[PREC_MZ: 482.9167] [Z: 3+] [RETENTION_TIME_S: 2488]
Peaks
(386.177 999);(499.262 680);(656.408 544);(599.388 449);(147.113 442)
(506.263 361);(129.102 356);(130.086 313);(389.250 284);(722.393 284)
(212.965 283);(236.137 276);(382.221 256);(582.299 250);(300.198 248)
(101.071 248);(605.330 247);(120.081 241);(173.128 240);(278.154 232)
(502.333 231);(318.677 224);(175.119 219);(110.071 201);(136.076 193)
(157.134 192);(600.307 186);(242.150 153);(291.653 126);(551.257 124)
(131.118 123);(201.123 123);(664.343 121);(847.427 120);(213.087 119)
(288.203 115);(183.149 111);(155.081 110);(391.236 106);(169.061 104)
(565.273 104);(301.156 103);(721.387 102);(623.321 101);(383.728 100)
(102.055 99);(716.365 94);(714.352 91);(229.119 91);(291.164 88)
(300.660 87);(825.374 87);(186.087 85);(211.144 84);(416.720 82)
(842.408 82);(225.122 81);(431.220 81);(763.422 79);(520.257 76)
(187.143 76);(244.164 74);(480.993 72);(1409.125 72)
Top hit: RNDITNQVDLMK
Estimated confidence: 0.99
Molecular formula: C59H103N19O21S | Calculated monoisotopic mass: 1445.7297 Da | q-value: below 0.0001 | Protein: 2-Hydroxyacid oxidase 2 (HAO2, Q3ZBW2) | Location: 166-177 | Taxon: Bos taurus | Neutral mass: 1445.728 Da | Residues the ladder does not order: R1-D3
Marked peaks: Imm-Q 101.071, y_1-H2O 129.102, y_1-NH3 130.086, y_1 147.113, y_2 278.154, b_5-H2O²⁺ 291.653, b_5²⁺ 300.660, b_3 386.177, y_3 391.236, b_4 499.262, y_4 506.263, b_5-H2O 582.299, b_5 600.307, y_5 605.330, b_6 714.352, y_6-NH3 716.365, b_7-NH3 825.374, b_7 842.408, y_7 847.427
Likely also present: VQHEGLQGPLTLR [z=3] - y_1 175.119, y_2 288.203, y_3 389.250, y_4 502.333, b_5 551.257, y_5 599.388, y_6 656.408, b_6 664.343

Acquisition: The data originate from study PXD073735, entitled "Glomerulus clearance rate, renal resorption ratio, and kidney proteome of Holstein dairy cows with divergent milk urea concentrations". Organism(s): Bos taurus. Sample details: strain: German Holstein; material: kidney cortex and medulla; medium: total mixed ration, 15% crude protein. Protein cleavage by trypsin. Mass spectrometer used: Q Exactive HF.